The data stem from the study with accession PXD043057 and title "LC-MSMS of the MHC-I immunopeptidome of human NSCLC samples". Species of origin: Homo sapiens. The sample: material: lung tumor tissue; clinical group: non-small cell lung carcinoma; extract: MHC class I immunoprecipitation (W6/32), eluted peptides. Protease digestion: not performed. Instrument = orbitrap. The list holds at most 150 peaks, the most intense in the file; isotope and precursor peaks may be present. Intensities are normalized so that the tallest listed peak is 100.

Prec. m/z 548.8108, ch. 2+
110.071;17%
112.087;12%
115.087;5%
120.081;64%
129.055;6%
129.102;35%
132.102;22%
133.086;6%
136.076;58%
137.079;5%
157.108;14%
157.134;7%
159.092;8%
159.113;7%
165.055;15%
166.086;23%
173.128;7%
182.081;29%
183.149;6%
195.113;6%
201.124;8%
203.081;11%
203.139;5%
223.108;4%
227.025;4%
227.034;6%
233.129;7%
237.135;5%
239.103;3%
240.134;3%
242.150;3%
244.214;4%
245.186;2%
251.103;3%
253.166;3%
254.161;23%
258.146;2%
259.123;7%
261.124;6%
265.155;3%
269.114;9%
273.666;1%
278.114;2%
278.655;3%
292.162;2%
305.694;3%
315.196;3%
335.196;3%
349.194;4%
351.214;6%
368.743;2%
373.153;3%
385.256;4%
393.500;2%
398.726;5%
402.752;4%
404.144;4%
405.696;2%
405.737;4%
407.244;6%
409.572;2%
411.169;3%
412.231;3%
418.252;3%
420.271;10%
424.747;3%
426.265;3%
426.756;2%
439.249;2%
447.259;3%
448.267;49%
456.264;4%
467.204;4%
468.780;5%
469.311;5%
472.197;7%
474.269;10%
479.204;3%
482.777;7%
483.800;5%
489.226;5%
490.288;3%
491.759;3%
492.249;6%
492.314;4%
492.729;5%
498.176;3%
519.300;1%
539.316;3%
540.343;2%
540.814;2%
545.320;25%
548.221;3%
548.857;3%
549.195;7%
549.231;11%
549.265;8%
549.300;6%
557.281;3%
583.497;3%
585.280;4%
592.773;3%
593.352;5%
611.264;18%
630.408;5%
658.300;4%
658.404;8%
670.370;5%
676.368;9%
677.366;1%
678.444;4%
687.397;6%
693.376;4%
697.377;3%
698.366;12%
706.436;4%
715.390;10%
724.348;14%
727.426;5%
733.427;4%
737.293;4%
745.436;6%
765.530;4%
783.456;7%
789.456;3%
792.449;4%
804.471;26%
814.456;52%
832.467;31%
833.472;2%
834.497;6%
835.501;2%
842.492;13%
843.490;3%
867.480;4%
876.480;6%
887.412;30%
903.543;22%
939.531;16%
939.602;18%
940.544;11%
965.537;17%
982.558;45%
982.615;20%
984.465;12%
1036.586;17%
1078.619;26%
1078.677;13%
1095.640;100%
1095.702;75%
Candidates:
1. RPPPPLSSVF [almost certain, 99%]
Elemental formula: C52H81N13O13
Monoisotopic mass: 1095.6077 Da
Share of listed intensity explained: 24%
Observed mass: 1095.607 Da
Annotation: 120.081: immonium F, 814.456: b8-18, 448.267: b4, 832.467: b8, 804.471: a8, 545.320: b5, 166.086: y1, 254.161: b2, 112.087: immonium R-17, 420.271: a4, 658.404: b6, 745.436: b7, 351.214: b3, 727.426: b7-18, 630.408: a6, 237.135: b2-17, 265.155: y2, 833.472: b8 13C